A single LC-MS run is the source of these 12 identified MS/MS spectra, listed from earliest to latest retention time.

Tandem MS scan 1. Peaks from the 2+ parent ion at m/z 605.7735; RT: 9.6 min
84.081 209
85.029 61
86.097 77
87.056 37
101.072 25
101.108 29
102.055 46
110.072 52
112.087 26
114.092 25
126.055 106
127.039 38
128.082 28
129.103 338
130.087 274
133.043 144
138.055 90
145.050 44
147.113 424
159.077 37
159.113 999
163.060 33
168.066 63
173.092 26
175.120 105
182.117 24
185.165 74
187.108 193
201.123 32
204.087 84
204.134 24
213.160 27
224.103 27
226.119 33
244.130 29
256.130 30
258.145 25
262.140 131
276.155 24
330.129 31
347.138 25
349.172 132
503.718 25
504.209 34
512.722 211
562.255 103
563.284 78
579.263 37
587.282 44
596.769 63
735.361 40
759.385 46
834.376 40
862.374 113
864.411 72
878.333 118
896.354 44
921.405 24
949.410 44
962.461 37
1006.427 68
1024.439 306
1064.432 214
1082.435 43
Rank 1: SVC[+57.0215]ERTESDK
ID confidence: firm, 99%
Precursor mass error: +2.4 ppm | Source protein: Non-muscle myosin heavy chain II (nmy-2, Q22869) | Order taken from the database: T6-E7
Annotation: y1 at 147.113, y2 at 262.140, y3 at 349.172, y5 at 579.263, y6 at 735.361, y7 at 864.411, y8 at 1024.439, y8++ at 512.722, y9++ at 562.255, b2 at 187.108, b3 at 347.138, b7 at 862.374, b8 at 949.410, b9 at 1064.432, y1-H2O at 129.103, y1-NH3 at 130.087, y2-H2O at 244.130, y8-H2O at 1006.427, y8-H2O++ at 503.718, y8-NH3++ at 504.209, a2 at 159.113, a7 at 834.376, a8 at 921.405, precursor-H2O++ at 596.769, immonium K-NH3 at 84.081, immonium K at 101.108, immonium E at 102.055, immonium R-NH3 at 112.087, immonium C(cam) at 133.043

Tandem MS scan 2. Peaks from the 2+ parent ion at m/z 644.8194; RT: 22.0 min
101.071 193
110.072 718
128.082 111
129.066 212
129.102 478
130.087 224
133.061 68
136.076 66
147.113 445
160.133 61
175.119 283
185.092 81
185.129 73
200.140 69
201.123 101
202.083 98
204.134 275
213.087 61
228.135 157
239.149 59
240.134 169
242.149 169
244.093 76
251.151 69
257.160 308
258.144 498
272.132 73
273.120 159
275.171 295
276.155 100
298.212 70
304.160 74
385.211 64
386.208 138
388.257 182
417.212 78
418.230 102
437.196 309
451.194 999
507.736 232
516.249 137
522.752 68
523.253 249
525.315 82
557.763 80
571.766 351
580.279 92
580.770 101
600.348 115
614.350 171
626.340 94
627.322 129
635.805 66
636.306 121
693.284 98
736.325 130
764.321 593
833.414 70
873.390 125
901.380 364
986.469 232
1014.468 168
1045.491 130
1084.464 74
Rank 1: RDEEYAHLQK
ID confidence: firm, 99%
Precursor mass error: +2.7 ppm | Source protein: Non-muscle myosin heavy chain II (nmy-2, Q22869) | Order taken from the database: R1-Y5
Annotation: y1 at 147.113, y2 at 275.171, y3 at 388.257, y4 at 525.315, b5 at 693.284, b6 at 764.321, b7 at 901.380, b7++ at 451.194, b8 at 1014.468, b8++ at 507.736, b9++ at 571.766, y1-H2O at 129.102, y1-NH3 at 130.087, y2-H2O at 257.160, y2-NH3 at 258.144, y9-H2O++ at 557.763, a6 at 736.325, a7 at 873.390, a8 at 986.469, precursor-NH3++ at 636.306, int(LQ) at 242.149, int(HL) at 251.151, immonium Q at 101.071, immonium H at 110.072, immonium Y at 136.076

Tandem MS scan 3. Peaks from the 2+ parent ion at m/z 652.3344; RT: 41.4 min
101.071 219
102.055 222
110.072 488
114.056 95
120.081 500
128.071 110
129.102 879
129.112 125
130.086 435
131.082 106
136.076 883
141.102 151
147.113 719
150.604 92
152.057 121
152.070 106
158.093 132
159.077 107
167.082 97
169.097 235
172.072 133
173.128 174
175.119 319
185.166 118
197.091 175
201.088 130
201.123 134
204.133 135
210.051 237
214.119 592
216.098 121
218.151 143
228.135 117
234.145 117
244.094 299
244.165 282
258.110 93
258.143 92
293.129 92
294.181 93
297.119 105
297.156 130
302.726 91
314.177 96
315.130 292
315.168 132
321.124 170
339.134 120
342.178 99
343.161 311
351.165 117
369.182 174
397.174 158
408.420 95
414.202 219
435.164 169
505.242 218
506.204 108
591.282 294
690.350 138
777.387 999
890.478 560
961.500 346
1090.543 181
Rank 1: VNEAISVQNSSR
ID confidence: firm, 99%
Precursor mass error: +1.1 ppm | Source protein: Myosin IA (hum-5, G5ECZ0) | Order taken from the database: V1-N2, Q8-S11
Annotation: y1 at 175.119, y5 at 591.282, y6 at 690.350, y7 at 777.387, y8 at 890.478, y9 at 961.500, y10 at 1090.543, b2 at 214.119, b3 at 343.161, b4 at 414.202, y1-NH3 at 158.093, b2-NH3 at 197.091, b4-NH3 at 397.174, a3 at 315.168, int(NEA-H2O) at 297.119, int(NEA) at 315.130, int(VQN) at 342.178, immonium Q at 101.071, immonium E at 102.055, immonium R at 129.112

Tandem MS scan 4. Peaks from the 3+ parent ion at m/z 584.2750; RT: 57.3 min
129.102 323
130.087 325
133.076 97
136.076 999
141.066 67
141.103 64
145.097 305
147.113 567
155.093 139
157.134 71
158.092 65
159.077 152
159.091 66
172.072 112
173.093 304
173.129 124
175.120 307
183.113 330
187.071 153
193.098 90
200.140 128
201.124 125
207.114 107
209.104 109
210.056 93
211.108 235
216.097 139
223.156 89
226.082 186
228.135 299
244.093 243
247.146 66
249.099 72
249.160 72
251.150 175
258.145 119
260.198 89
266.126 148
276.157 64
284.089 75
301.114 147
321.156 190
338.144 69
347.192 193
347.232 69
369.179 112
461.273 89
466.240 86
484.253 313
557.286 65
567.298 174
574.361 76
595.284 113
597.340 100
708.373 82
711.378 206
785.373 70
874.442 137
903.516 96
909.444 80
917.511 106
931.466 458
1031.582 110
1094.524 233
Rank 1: LNGENEYGYNLHAEK
ID confidence: firm, 99%
Precursor mass error: +4.2 ppm | Source protein: Na(+)/H(+) exchange regulatory cofactor-like protein nrfl-1 (nrfl-1, G5EDM4) | Order taken from the database: L1-N2, G3-E6
Annotation: y1 at 147.113, y2 at 276.157, y3 at 347.192, y4 at 484.253, y5 at 597.340, y6 at 711.378, y7 at 874.442, y8 at 931.466, y8++ at 466.240, y9 at 1094.524, b2 at 228.135, y1-H2O at 129.102, y1-NH3 at 130.087, y2-H2O at 258.145, b2-NH3 at 211.108, a2 at 200.140, int(GE-CO) at 159.077, int(NG) at 172.072, int(GE) at 187.071, int(HA) at 209.104, int(EN-CO) at 216.097, int(LH-CO) at 223.156, int(EN-H2O) at 226.082, int(EN) at 244.093, int(LH) at 251.150, int(NGE) at 301.114, int(HAE) at 338.144, immonium Y at 136.076
Looks chimeric with: HQDTIINSLK (2+, m/z 584.82): y2 at 260.198, b2 at 266.126, y3 at 347.232, y4 at 461.273, y5 at 574.361, b5 at 595.284, b6 at 708.373, y8 at 903.516, b8 at 909.444, y9 at 1031.582

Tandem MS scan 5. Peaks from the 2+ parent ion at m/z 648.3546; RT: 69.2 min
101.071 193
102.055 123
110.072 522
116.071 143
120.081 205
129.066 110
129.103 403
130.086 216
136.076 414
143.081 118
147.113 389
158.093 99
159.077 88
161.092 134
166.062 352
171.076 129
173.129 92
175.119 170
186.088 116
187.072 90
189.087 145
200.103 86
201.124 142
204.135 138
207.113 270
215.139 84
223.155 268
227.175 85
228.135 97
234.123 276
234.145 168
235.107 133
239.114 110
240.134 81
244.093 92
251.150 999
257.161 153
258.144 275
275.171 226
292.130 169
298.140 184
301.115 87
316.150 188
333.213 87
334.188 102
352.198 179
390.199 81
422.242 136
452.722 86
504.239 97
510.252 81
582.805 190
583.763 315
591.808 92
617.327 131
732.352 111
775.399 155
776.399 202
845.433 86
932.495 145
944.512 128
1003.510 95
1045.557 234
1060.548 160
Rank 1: LHTVIDLNDQK
ID confidence: firm, 99%
Precursor mass error: +5.0 ppm | Source protein: rRNA biogenesis protein RRP5 (let-716, Q18038) | Order taken from the database: none
Annotation: y1 at 147.113, y2 at 275.171, y3 at 390.199, y4 at 504.239, y5 at 617.327, y6 at 732.352, y7 at 845.433, y8 at 944.512, y9 at 1045.557, y10++ at 591.808, b2 at 251.150, b3 at 352.198, y1-H2O at 129.103, y1-NH3 at 130.086, y2-H2O at 257.161, y2-NH3 at 258.144, y10-H2O++ at 582.805, b3-H2O at 334.188, b9-H2O at 1003.510, a2 at 223.155, immonium Q at 101.071, immonium H at 110.072

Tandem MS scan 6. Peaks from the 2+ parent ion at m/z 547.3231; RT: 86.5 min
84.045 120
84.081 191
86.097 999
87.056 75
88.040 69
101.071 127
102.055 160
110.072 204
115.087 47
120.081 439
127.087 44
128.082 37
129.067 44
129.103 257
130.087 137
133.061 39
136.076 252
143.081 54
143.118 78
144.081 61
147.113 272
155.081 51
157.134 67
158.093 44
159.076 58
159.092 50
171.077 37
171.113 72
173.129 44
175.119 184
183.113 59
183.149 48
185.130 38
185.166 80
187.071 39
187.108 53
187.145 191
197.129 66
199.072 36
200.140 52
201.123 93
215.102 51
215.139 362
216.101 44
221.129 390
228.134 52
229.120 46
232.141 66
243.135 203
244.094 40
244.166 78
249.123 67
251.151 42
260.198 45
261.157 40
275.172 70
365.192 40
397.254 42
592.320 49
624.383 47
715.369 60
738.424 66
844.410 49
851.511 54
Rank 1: LEINLNHLK
ID confidence: firm, 99%
Precursor mass error: +2.3 ppm | Source protein: DNA replication licensing factor mcm-5 (mcm-5, Q21902) | Order taken from the database: L1-E2, L5-N6
Annotation: y1 at 147.113, y2 at 260.198, y3 at 397.254, y5 at 624.383, y6 at 738.424, y7 at 851.511, b2 at 243.135, y1-H2O at 129.103, y1-NH3 at 130.087, a2 at 215.139, int(LNH) at 365.192, immonium E-H2O at 84.045, immonium K-NH3 at 84.081, immonium L/I at 86.097, immonium N at 87.056, immonium E at 102.055, immonium H at 110.072

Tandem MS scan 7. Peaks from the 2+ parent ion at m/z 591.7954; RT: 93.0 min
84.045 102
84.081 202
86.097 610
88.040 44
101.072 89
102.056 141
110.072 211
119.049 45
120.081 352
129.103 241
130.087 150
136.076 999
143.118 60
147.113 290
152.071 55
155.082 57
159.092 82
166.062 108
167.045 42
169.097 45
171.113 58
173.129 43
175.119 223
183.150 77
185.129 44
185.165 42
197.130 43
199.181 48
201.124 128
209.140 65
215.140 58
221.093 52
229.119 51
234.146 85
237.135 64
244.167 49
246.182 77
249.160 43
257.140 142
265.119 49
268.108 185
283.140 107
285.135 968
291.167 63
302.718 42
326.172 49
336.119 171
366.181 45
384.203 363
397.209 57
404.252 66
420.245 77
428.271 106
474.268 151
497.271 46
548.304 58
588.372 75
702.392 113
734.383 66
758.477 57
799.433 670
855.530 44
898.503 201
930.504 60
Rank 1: YGDLWQSVSK
ID confidence: firm, 99%
Precursor mass error: +3.9 ppm | Source protein: Pre-mRNA-processing factor 6 (prp-6, Q9GRZ2) | Order taken from the database: Y1-G2, S7-V8
Annotation: y1 at 147.113, y2 at 234.146, y4 at 420.245, y5 at 548.304, y6 at 734.383, b2 at 221.093, b3 at 336.119, y1-H2O at 129.103, y1-NH3 at 130.087, immonium Q-NH3 at 84.045, immonium K-NH3 at 84.081, immonium L/I at 86.097, immonium D at 88.040, immonium Q at 101.072, immonium Y at 136.076, immonium W at 159.092

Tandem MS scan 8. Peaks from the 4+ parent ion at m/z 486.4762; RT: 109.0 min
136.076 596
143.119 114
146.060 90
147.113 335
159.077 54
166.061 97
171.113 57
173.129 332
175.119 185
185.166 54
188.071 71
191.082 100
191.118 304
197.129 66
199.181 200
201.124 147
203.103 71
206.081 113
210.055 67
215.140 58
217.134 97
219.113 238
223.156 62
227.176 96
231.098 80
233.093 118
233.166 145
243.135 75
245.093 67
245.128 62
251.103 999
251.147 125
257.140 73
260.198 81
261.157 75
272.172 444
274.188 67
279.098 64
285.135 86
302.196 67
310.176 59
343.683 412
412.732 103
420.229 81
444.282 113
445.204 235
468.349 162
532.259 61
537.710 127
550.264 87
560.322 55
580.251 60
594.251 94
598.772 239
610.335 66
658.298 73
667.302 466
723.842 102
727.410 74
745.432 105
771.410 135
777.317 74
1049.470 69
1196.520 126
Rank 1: DYAFIHFNERDDC[+57.0215]LK
ID confidence: firm, 99%
Precursor mass error: +4.0 ppm | Source protein: RRM domain-containing protein (hrpr-1, Q9NLD1) | Order taken from the database: D1-Y2, A3-F4, N8-D12
Annotation: y1 at 147.113, y2 at 260.198, y3 at 420.229, y8 at 1049.470, y9++ at 598.772, y10++ at 667.302, y10+++ at 445.204, y11++ at 723.842, b2 at 279.098, y10-H2O++ at 658.298, a2 at 251.103, immonium Y at 136.076

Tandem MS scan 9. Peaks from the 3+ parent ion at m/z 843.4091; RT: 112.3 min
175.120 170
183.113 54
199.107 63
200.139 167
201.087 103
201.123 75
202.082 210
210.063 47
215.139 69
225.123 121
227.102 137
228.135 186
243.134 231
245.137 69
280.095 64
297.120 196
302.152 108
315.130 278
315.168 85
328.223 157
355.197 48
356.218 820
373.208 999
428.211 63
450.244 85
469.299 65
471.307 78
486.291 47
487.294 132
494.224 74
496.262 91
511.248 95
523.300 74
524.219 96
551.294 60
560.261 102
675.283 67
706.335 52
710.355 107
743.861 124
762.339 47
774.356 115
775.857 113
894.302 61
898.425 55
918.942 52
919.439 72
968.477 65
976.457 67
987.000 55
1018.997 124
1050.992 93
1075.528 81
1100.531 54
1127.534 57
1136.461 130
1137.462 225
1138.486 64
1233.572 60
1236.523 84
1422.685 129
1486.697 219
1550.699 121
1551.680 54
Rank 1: [+42.0106]-ASNLTVNVHPGVYM[+15.9949]NVVDTHM[+15.9949]R
ID confidence: good, 90%
Precursor mass error: +4.2 ppm | Source protein: Eukaryotic translation initiation factor 3 subunit F (eif-3.F, Q18967) | Order taken from the database: A1-S2, T5-H9, P10-V16, T19-M21
Annotation: y1 at 175.120, y4 at 560.261, y5 at 675.283, y6 at 774.356, y13 at 1550.699, y13++ at 775.857, y18++ at 1050.992, b2 at 201.087, b3 at 315.130, b4 at 428.211, y4-CH4SO at 496.262, y6-CH4SO at 710.355, y10-CH4SO at 1233.572, y13-CH4SO++ at 743.861, y18-CH4SO++ at 1018.997, b3-H2O at 297.120, b5-H2O at 511.248, b17-NH3++ at 918.942, b18-NH3++ at 976.457, int(SNL) at 315.168, int(VNVH) at 450.244, int(VYM[+15.9949]N) at 524.219, b17-NH3++ isotope at 919.439

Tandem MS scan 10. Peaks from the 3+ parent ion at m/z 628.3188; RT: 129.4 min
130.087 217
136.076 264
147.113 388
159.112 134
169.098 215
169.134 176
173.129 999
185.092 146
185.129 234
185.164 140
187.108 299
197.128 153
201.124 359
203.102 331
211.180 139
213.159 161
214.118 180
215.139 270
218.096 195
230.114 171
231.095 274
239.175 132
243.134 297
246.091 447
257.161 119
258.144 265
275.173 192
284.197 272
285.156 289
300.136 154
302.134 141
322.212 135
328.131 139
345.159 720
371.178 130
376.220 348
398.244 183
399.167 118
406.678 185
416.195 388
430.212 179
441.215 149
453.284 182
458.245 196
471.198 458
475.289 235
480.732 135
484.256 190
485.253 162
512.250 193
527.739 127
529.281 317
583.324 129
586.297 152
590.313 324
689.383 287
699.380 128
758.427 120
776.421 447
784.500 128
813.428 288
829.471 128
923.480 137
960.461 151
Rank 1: SIFHTLNM[+15.9949]FSVDVTQK
ID confidence: firm, 99%
Precursor mass error: +2.7 ppm | Source protein: V-type proton ATPase 116 kDa subunit a 3 (vha-6, G5EGP4) | Order taken from the database: S1-I2, F3-H4
Annotation: y1 at 147.113, y2 at 275.173, y3 at 376.220, y4 at 475.289, y5 at 590.313, y6 at 689.383, y7 at 776.421, y8 at 923.480, b2 at 201.124, b4 at 485.253, b5 at 586.297, b6 at 699.380, b7 at 813.428, b8 at 960.461, b8++ at 480.732, y1-NH3 at 130.087, y2-H2O at 257.161, y2-NH3 at 258.144, a2 at 173.129, int(SVD) at 302.134

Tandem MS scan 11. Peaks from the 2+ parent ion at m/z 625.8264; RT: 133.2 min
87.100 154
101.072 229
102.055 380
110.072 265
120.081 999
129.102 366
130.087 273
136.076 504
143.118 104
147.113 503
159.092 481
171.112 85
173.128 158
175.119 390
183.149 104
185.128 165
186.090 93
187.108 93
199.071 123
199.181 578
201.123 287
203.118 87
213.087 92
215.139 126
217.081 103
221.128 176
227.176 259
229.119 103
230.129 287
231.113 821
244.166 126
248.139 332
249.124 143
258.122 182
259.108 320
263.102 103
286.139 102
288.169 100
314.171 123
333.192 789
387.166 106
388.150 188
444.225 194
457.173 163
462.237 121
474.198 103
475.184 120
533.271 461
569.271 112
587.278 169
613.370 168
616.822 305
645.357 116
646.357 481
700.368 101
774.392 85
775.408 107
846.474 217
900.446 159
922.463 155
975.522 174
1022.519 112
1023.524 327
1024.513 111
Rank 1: QFESIIAEWK
ID confidence: firm, 99%
Precursor mass error: +3.2 ppm | Source protein: Myosin-3 (myo-3, P12844) | Order taken from the database: Q1-F2, S4-I5
Annotation: y1 at 147.113, y2 at 333.192, y3 at 462.237, y4 at 533.271, y5 at 646.357, y7 at 846.474, y8 at 975.522, y1-H2O at 129.102, y1-NH3 at 130.087, y3-H2O at 444.225, b2-H2O at 258.122, b2-NH3 at 259.108, b3-H2O at 387.166, b3-NH3 at 388.150, b4-H2O at 474.198, b4-NH3 at 475.184, b5-H2O at 587.278, b6-H2O at 700.368, b8-H2O at 900.446, a1 at 101.072, a2 at 248.139, precursor-H2O++ at 616.822, int(SI-CO) at 173.128, int(IA) at 185.128, int(ES-H2O) at 199.071, int(II-CO) at 199.181, int(SI) at 201.123, int(ES) at 217.081, int(II) at 227.176, int(IAE) at 314.171, immonium E at 102.055, immonium F at 120.081, immonium W at 159.092

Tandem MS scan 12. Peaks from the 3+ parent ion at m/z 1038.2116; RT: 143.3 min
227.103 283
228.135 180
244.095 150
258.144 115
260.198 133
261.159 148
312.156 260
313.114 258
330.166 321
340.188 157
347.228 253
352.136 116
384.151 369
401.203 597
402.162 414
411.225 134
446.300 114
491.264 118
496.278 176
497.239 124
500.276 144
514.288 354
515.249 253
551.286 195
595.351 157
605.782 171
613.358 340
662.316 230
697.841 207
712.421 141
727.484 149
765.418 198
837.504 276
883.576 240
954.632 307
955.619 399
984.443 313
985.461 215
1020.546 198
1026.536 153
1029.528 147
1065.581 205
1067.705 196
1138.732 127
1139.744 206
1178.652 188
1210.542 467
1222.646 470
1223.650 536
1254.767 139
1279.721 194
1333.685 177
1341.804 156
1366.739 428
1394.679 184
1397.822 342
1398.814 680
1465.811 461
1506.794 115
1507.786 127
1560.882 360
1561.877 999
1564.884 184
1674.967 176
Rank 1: FDGILGM[+15.9949]AYPEIAVLGVQPVFNTLFEQK
ID confidence: good, 90%
Precursor mass error: +4.5 ppm | Source protein: Aspartic protease 4 (asp-4, Q21966) | Order taken from the database: F1-Y9, P10-E11, I12-A13, V14-L15, G16-Q18, P19-V20, F21-N22, T23-L24, F25-K28
Annotation: y4 at 551.286, y6 at 765.418, y8 at 1026.536, y10 at 1222.646, y13 at 1506.794, b9 at 984.443, b11 at 1210.542, b13 at 1394.679, y2-NH3 at 258.144, y11-NH3 at 1333.685, y10 isotope at 1223.650, y13 isotope at 1507.786

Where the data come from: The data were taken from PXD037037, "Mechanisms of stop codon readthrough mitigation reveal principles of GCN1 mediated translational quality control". Species listed for the study: Caenorhabditis elegans and Homo sapiens. Digestion enzyme: trypsin. Fragment spectra were generated by HCD and measured on Q Exactive HF.